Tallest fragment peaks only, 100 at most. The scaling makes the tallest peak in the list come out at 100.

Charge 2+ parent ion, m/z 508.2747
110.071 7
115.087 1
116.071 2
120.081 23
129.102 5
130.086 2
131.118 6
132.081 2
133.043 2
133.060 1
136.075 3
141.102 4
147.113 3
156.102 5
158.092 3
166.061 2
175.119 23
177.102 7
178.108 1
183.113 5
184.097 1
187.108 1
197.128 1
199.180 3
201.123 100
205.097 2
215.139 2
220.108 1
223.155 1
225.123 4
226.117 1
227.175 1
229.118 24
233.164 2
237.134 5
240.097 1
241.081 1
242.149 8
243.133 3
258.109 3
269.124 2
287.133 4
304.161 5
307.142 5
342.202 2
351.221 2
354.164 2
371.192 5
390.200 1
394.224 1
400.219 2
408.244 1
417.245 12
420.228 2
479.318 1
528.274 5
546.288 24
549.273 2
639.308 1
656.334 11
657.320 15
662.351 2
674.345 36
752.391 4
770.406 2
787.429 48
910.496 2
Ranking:
* DILQELER, near certain, 99%
Mods: none; Chemical formula: C43H74N12O16; Monoisotopic mass: 1014.5346 Da; Precursor error: +0.3 ppm; Backbone bonds with an ion: 6 of 7; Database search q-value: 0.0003; From protein: RING-type E3 ubiquitin-protein ligase PPIL2 (LOC118267012, A0A2H1WWG3); Position in protein: 209-216; Species: Spodoptera frugiperda; Neutral mass: 1014.535 Da
Assignments:
ion	m/z
a2	201.123
y6	787.429
y5	674.345
y4	546.288
b2	229.118
y1	175.119
y5-NH3	657.320
y3	417.245
y5-H2O	656.334
int. LQ	242.149
y2	304.161
y4-H2O	528.274
int. LQE	371.192
y2-NH3	287.133
int. EL-H2O	225.123
int. EL	243.133
int. IL-CO	199.180
int. QE	258.109
y1-NH3	158.092
int. EL-CO	215.139
y6-NH3	770.406
y3-NH3	400.219
b3	342.202
int. QE-H2O	240.097
int. IL	227.175

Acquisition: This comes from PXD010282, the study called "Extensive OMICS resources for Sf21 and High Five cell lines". Species listed for the study: Spodoptera frugiperda and Trichoplusia ni. Sample details: strain: Sf21; material: cells; extract: tryptic peptides, high pH reversed-phase prefractionated; method: MaxQuant Andromeda peak list, HCD FTMS. For digestion, trypsin was used. Peaks come from MaxQuant's processed lists, in which most multiply charged fragments are given as 1+.